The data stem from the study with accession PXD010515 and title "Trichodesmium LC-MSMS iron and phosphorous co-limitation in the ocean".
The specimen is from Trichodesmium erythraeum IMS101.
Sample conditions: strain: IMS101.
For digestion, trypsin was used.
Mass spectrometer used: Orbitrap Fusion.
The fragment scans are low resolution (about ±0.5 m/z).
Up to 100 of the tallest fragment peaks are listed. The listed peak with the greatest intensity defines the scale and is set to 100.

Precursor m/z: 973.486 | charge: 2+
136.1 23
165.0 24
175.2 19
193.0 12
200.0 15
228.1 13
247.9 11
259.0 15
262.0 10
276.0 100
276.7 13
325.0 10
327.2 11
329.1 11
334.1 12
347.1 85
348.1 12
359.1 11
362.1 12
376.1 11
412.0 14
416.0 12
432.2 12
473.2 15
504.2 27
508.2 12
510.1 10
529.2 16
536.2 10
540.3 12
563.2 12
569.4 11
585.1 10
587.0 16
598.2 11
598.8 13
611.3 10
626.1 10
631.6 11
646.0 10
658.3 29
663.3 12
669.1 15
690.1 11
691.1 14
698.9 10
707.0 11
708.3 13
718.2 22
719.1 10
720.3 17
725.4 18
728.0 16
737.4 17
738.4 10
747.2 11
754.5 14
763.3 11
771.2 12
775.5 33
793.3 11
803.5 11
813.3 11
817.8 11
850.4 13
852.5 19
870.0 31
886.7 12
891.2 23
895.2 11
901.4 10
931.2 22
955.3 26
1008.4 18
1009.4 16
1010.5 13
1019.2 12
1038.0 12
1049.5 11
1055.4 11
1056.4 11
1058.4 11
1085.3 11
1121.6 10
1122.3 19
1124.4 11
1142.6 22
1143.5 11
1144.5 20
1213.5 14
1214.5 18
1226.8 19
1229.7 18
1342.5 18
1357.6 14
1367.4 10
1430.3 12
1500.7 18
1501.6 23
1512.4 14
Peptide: FQAVGTGYNTGLQTFVDK
Confidence in the match: high, 99%
Close rivals: n/a
Modified residues: none; Formula: C88H132N22O28; Share of listed intensity explained: 20%; Backbone bonds with an ion: 9 of 17; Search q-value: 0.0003; Source protein: Stress protein (Tery_5063, Q10UV7); Protein's organism: Trichodesmium erythraeum; Order not fixed by the main ion series: F1-Q2, G5-T6, G7-N9, T10-G11, Q13-T14, F15-V16, D17-K18
Assignments: 259.0 b(2)-17 | 262.0 y(2) | 276.0 b(2) | 329.1 b(3)-18 | 347.1 b(3) | 508.2 y(4) | 737.4 y(6) | 738.4 y(6) 13C | 850.4 y(7) | 1008.4 y(9) | 1342.5 y(12) | 1500.7 y(14)